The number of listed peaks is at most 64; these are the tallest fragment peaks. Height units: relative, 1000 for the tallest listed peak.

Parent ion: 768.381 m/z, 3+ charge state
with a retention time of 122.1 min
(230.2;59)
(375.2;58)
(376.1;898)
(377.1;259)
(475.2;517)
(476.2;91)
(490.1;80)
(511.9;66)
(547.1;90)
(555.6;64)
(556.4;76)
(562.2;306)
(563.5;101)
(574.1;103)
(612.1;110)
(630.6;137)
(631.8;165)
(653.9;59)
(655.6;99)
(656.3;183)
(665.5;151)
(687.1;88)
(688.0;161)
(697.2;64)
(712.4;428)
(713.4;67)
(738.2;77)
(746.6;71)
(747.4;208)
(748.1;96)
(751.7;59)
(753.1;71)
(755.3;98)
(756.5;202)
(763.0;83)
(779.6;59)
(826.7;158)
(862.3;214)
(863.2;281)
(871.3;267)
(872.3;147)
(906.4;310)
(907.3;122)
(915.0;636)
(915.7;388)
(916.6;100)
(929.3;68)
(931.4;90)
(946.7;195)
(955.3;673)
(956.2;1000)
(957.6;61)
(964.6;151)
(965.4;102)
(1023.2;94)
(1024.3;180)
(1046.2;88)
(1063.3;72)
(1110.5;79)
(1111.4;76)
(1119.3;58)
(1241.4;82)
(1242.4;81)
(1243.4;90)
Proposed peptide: (tmt)-C(cam)LAC(cam)TGMSMSLDGQSVK(tmt)
Chance of being right: 99%
Molecular formula: C88[13C]8H165N23[15N]2O31S4
Calculated monoisotopic mass: 2302.1195 Da
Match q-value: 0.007
Ion assignments: 376.1 is y1+, 377.1 is y1+ isotope, 475.2 is y2+, 476.2 is y2+ isotope, 555.6 is b8++, 562.2 is y3+, 574.1 is b3+, 631.8 is y10-H2O++, 697.2 is y11-H2O++, 712.4 is b11-H2O++, 747.4 is y5+, 862.3 is y6+, 871.3 is b14++, 915.0 is b15++, 955.3 is b16-H2O++, 957.6 is y16++, 964.6 is b16++, 1110.5 is b8+, 1241.4 is b9+, 1242.4 is b9+ isotope

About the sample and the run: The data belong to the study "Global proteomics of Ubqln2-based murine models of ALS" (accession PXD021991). Species in the dataset: Homo sapiens and Mus musculus. Sample conditions: material: hippocampus; tmt channels: Ubqln2 knockout and wild type littermates mixed; method: TMT10-plex SPS-MS3, Orbitrap Fusion; fraction: 12. Protease used: trypsin. For these spectra the fragmentation method was CID. Fragment masses are of low resolution, good to about 0.5 m/z.